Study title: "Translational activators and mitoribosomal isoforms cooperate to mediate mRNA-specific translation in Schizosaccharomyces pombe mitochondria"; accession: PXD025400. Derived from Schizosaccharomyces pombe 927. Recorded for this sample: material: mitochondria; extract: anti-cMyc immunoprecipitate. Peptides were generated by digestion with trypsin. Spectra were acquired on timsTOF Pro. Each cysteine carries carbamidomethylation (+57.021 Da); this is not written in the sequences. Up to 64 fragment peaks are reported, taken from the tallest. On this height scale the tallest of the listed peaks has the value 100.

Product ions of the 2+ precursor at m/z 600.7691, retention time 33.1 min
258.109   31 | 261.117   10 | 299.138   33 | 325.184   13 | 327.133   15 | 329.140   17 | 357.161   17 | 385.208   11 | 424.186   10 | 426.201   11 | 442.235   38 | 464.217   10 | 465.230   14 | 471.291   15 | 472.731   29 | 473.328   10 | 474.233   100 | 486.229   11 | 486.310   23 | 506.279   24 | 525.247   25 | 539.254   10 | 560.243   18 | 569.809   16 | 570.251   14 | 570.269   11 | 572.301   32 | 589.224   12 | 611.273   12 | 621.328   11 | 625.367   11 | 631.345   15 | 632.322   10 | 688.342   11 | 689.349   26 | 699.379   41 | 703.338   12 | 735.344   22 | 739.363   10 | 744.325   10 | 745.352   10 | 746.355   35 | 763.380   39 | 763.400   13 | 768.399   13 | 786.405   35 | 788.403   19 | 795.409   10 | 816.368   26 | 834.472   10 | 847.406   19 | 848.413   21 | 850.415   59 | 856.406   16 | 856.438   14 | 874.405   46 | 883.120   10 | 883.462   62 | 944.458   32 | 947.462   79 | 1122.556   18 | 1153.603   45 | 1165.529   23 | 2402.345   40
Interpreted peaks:
mz,ion
471.29,y4
745.35,y6 +NC
874.41,y7 +E
327.13,b2 +YY
856.41,y7-H2O
299.14,a2
Sequences that fit: {"YYENCPVQK": "good, 90%"}
Modifications: only the fixed ones
Molecular formula: C53H77N13O17S
Precursor mass error: -3.7 ppm
Explained intensity: 9%
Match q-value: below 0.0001
Taxon: Schizosaccharomyces pombe